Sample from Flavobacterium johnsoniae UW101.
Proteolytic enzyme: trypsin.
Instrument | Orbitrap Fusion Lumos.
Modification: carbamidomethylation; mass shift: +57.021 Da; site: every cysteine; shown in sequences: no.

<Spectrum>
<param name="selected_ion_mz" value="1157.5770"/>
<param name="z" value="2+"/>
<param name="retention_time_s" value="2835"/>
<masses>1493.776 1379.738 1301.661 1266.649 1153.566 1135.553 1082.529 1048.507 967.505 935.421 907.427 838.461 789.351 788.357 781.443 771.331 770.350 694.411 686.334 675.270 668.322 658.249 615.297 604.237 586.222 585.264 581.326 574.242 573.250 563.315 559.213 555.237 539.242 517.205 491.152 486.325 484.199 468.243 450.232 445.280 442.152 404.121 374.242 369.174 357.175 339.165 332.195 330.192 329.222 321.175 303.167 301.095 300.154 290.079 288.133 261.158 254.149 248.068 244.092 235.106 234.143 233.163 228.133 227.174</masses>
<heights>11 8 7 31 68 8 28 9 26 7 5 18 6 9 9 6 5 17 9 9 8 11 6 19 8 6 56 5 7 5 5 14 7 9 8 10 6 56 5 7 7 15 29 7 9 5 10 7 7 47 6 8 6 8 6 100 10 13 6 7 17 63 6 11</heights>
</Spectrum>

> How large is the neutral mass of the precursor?
2313.139 Da, found by subtracting 1.00728 from the m/z and multiplying the difference by 2.

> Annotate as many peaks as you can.
227.174 [int. LL], 228.133 [int. NL], 233.163 [a2], 234.143 [y2], 235.106 [int. FS], 244.092 [int. EN], 248.068 [int. SC], 261.158 [b2], 290.079 [int. CE], 300.154 [int. IAD], 303.167 [y3-18], 321.175 [y3], 339.165 [int. ENL-18], 357.175 [int. ENL], 374.242 [b3], 404.121 [int. CEN], 445.280 [b4], 450.232 [y4-18], 468.243 [y4], 491.152 [int. SCEN], 517.205 [int. CENL], 563.315 [y5-18], 581.326 [y5], 694.411 [y6], 781.443 [y7], 838.461 [y8], 907.427 [a8], 935.421 [b8], 967.505 [y9], 1048.507 [b9], 1082.529 [y10], 1135.553 [y11-18], 1153.566 [y11], 1266.649 [y12], 1379.738 [y13], 1493.776 [y14]

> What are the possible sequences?
FLLASCENLIADEGSILFSSK
Reliability: almost certain
Alternatives: nothing close

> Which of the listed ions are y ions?
y2, y3, y4, y5, y6, y7, y8, y9, y10, y11, y12, y13 and y14.

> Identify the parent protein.
Lactate utilization protein B/C (Fjoh_2599, A5FGQ0), residues 103 to 123.